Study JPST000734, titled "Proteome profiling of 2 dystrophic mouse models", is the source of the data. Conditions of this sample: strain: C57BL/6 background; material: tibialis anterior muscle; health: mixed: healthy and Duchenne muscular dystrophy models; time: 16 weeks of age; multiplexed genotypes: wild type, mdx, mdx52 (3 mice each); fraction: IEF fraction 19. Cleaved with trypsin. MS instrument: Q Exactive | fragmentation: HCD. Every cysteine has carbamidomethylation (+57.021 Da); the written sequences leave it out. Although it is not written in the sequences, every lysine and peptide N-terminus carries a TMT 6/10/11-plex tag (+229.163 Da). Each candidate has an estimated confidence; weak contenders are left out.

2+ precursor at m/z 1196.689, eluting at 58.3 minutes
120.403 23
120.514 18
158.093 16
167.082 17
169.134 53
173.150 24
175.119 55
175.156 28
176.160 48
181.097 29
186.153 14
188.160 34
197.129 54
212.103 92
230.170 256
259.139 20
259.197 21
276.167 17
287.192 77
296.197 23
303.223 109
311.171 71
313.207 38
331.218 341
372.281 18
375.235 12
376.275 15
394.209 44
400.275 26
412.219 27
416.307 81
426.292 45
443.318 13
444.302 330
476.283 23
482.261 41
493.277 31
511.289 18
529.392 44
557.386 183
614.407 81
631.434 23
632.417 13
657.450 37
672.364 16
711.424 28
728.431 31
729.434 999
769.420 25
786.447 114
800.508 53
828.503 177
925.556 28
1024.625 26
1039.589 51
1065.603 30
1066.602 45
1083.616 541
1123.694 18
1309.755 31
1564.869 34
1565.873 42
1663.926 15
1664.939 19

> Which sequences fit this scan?
TLLGDVPVVADPTVPNVTVTR 99%

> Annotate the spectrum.
m/z 175.12: y1 +R
m/z 276.17: y2 +T
m/z 375.24: y3 +V
m/z 476.28: y4 +T
m/z 786.45: y7 +PNV
m/z 1083.62: y10 +PTV
m/z 1564.87: y15
m/z 1663.93: y16 +V
m/z 331.22: b1 +T
m/z 444.30: b2 +L
m/z 557.39: b3 +L
m/z 614.41: b4 +G
m/z 729.43: b5 +D
m/z 828.50: b6 +V
m/z 925.56: b7 +P
m/z 1024.63: b8 +V
m/z 1123.69: b9 +V
m/z 1309.76: b11 +AD
m/z 158.09: y1-NH3
m/z 259.14: y2-NH3
m/z 672.36: y6-NH3
m/z 769.42: y7-NH3
m/z 1065.60: y10-H2O
m/z 426.29: b2-H2O
m/z 711.42: b5-H2O
m/z 303.22: a1
m/z 416.31: a2
m/z 529.39: a3
m/z 800.51: a6
m/z 169.13: int(VP-CO)
m/z 197.13: int(VP)
m/z 212.10: int(PN)
m/z 296.20: int(VPV)
m/z 311.17: int(VPN)
m/z 412.22: int(TVPN)
m/z 482.26: int(PVVAD)
m/z 511.29: int(PNVTV)
m/z 230.17: tag ion
m/z 1565.87: y15 isotope
m/z 1664.94: y16 isotope

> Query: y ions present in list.
y1, y2, y3, y4, y7, y10, y15 and y16.

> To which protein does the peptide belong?
Rho GDP-dissociation inhibitor 2 (Arhgdib, Q61599), residues 50 to 70.